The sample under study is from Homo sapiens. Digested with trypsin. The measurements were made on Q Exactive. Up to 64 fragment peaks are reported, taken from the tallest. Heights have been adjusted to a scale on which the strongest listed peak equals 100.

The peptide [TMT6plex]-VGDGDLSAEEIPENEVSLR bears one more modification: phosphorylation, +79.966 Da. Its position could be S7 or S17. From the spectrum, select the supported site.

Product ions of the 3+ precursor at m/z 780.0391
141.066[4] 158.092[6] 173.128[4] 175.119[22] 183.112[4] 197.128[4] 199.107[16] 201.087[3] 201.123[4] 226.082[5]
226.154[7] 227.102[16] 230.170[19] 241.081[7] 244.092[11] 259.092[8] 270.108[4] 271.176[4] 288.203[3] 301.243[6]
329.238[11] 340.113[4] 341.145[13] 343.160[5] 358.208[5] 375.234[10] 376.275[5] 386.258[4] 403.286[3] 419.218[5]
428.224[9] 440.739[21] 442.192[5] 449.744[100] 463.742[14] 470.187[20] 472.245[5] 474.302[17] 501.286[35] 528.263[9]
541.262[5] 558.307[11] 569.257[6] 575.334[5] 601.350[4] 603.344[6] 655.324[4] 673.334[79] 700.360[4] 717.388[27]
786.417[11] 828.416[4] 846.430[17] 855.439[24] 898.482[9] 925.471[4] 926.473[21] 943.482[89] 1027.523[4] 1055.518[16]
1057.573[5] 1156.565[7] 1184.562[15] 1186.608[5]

Supporting ion data: y4 at 474.302, y6 at 717.388 and y8 at 943.482. Fit: S7, not S17. The site is S7: [TMT6plex]-VGDGDLS[Phospho]AEEIPENEVSLR.

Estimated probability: 0.99
Labelled peaks: 158.092 is y1-NH3; 173.128 is int(SL-CO); 175.119 is y1; 183.112 is int(SL-H2O); 199.107 is int(PE-CO); 201.087 is int(AE); 201.123 is int(SL); 226.082 is int(EN-H2O); 227.102 is int(PE); 230.170 is cleaved tag; 241.081 is int(EE-H2O); 244.092 is int(EN); 259.092 is int(EE); 271.176 is y2-NH3; 288.203 is y2; 301.243 is a1; 329.238 is b1; 341.145 is int(PEN); 343.160 is int(NEV); 358.208 is y3-NH3; 375.234 is y3; 386.258 is b2; 470.187 is int(PENE); 472.245 is y8++; 474.302 is y4; 501.286 is b3; 558.307 is b4; 569.257 is int(PENEV); 603.344 is y5; 655.324 is b5-H2O; 673.334 is b5; 700.360 is y6-NH3; 717.388 is y6; 786.417 is b6; 828.416 is y7-H2O; 846.430 is y7; 855.439 is b7-H3PO4; 925.471 is y8-H2O; 926.473 is b8-H3PO4; 943.482 is y8; 1055.518 is b9-H3PO4; 1184.562 is b10-H3PO4